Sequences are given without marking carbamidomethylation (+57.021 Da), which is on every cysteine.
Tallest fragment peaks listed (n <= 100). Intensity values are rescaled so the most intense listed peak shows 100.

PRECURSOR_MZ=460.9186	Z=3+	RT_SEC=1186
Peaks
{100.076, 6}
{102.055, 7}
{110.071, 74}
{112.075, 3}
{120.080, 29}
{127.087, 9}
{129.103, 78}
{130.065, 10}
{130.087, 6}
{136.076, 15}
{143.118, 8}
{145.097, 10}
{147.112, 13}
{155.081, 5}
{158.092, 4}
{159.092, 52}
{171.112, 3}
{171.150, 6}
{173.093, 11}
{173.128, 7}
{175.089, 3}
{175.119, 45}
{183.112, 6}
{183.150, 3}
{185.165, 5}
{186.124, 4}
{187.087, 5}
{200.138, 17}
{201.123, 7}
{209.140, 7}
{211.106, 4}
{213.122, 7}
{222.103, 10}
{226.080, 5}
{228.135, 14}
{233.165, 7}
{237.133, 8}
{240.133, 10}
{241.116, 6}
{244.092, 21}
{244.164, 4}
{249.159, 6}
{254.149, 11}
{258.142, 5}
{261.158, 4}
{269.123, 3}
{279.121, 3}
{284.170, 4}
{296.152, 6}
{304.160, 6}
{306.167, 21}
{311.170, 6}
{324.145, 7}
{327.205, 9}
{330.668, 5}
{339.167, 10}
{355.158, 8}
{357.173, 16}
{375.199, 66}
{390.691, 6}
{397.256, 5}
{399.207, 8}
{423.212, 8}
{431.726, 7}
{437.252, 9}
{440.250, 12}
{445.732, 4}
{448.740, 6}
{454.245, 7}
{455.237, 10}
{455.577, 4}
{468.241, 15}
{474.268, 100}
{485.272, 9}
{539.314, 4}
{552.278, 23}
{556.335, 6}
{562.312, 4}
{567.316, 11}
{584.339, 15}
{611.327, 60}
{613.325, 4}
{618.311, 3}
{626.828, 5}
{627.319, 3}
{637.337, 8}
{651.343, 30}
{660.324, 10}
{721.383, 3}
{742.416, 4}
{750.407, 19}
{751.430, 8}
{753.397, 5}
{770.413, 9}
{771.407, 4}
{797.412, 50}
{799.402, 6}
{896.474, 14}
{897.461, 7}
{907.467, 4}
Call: KENLVWHVAER (99%)
Monoisotopic mass: 1379.7310 Da
Intensity explained: 59%
Measured neutral mass: 1379.734 Da
Order not shown by the fragments: N3-L4
Peak annotations: {"102.055": "Imm-E", "110.071": "Imm-H", "143.118": "internal VA-CO", "158.092": "y(1)-NH3+", "159.092": "Imm-W", "171.112": "internal VA", "175.119": "y(1)+", "200.138": "internal NL-CO", "209.140": "internal HV-CO", "226.080": "internal EN-H2O", "228.135": "internal NL", "237.133": "internal HV", "240.133": "b(2)-H2O+", "241.116": "b(2)-NH3+", "244.092": "internal EN", "258.142": "b(2)+", "296.152": "internal WH-CO", "304.160": "y(2)+", "306.167": "y(5)++", "324.145": "internal WH", "327.205": "internal NLV", "355.158": "b(3)-NH3+", "375.199": "y(3)+", "390.691": "y(6)-NH3++", "399.207": "y(6)++", "423.212": "internal VWH", "445.732": "b(7)-NH3++", "448.740": "y(7)++", "454.245": "b(7)++", "455.237": "parent-NH3+++", "468.241": "b(4)-NH3+", "474.268": "y(4)+", "485.272": "b(4)+", "562.312": "y(9)++", "567.316": "b(5)-NH3+", "584.339": "b(5)+", "611.327": "y(5)+", "618.311": "y(10)-NH3++", "626.828": "y(10)++", "753.397": "b(6)-NH3+", "770.413": "b(6)+", "797.412": "y(6)+", "896.474": "y(7)+", "907.467": "b(7)+"}

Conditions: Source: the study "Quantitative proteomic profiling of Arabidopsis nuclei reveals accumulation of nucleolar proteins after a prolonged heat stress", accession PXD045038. The sample was prepared from Arabidopsis thaliana. Sample details: strain: Col-0; material: seedling nuclei; time: 15-day-old seedlings; medium: MS medium with 1% sucrose; extract: nuclear protein extract. Digestion: trypsin. Analysis was carried out on Q Exactive Plus.